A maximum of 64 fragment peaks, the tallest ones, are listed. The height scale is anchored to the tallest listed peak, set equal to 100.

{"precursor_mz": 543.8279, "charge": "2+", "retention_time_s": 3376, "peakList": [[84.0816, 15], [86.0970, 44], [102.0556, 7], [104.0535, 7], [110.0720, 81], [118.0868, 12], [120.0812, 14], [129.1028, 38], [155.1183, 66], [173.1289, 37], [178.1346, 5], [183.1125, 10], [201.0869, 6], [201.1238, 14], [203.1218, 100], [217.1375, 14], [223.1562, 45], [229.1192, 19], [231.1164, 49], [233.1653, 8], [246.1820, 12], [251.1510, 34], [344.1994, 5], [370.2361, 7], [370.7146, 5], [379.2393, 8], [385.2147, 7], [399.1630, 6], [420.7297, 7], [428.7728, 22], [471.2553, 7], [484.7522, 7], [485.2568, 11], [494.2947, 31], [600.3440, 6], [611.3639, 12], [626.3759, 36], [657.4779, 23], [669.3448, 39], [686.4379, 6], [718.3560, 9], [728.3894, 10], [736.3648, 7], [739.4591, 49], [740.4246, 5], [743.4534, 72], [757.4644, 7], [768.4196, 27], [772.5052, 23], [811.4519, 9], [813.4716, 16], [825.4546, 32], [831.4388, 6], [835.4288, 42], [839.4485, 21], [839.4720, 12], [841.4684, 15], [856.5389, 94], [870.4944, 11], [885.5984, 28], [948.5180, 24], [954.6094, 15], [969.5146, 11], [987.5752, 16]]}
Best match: VMLGGRNIKV, probability 99%
PTMs: none
Calculated mass: 1085.6379 Da
Precursor mass error: +3.0 ppm
Cleavages seen: 7 of 9
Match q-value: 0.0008
Source protein: Poly(U)-binding-splicing factor PUF60 (PUF60, Q9UHX1)
Taxon: Homo sapiens
Measured neutral mass: 1085.641 Da
Identified fragments: y1+ (118.0868), y2+ (246.1820), y6+ (686.4379), y7+ (743.4534), y8+ (856.5389), y8++ (428.7728), y9+ (987.5752), y9++ (494.2947), b2+ (231.1164), b3+ (344.1994), b7+ (728.3894), b8+ (841.4684), a2+ (203.1218), Imm-K-NH3 (84.0816), Imm-L/I (86.0970), Imm-M (104.0535)

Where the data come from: Organism of origin: Homo sapiens. Recorded for this sample: extract: MHC class I immunoprecipitated peptides. The samples were not digested with a protease. Which instrument? orbitrap.